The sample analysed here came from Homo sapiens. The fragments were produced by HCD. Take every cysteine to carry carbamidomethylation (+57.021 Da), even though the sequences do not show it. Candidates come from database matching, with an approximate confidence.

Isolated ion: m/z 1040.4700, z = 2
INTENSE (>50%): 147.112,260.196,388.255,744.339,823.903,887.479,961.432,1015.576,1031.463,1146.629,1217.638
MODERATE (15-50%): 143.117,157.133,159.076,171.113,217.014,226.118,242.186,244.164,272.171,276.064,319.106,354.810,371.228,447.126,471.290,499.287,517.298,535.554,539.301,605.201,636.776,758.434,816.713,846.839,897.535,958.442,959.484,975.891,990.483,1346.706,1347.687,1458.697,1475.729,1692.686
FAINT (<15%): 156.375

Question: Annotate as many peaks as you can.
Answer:
147.11 → y1
159.08 → b2
242.19 → y2-H2O
260.20 → y2
276.06 → internal CD
319.11 → b3
371.23 → y3-NH3
388.26 → y3
447.13 → internal CDGN
499.29 → y4-H2O
517.30 → y4
605.20 → b6
758.43 → y6
823.90 → y14^2+
846.84 → b15^2+
887.48 → y7
961.43 → y16^2+
1015.58 → y8
1031.46 → prec-H2O^2+
1146.63 → y9
1217.64 → y10
1346.71 → y11
1458.70 → y12-NH3
1475.73 → y12
1692.69 → b15

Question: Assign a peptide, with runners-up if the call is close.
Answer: SACDGNEEAMKEQLEQLK (almost certain)

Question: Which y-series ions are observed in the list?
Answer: y1, y2, y3, y4, y6, y7, y8, y9, y10, y11, y12, y14 and y16.